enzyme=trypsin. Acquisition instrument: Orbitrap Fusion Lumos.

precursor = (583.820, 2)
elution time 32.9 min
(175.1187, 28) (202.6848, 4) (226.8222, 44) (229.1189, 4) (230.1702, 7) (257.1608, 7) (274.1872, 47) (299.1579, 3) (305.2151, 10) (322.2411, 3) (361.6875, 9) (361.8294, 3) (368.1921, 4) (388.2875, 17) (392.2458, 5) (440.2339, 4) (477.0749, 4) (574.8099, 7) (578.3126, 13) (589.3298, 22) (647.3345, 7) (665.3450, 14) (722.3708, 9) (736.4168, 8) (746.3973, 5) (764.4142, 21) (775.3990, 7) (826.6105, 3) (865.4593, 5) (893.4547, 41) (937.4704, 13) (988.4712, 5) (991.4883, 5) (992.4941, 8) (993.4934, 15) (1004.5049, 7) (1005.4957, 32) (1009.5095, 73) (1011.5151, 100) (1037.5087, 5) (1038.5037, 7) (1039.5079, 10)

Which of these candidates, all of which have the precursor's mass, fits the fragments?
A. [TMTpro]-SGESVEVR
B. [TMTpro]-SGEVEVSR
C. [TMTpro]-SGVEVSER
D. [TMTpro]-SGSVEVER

Candidate A. Count of matched b and y ions: 9 for A, 5 for B, 3 for C and 4 for D.

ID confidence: high, 99%
Labelled peaks: y1 at 175.1187; y2-17 at 257.1608; y2 at 274.1872; cleaved tag at 305.2151; b1 at 392.2458; precursor-18^2+ at 574.8099; b3 at 578.3126; y5 at 589.3298; b4-18 at 647.3345; b4 at 665.3450; a5 at 736.4168; b5-18 at 746.3973; b5 at 764.4142; y7 at 775.3990; a6 at 865.4593; b6 at 893.4547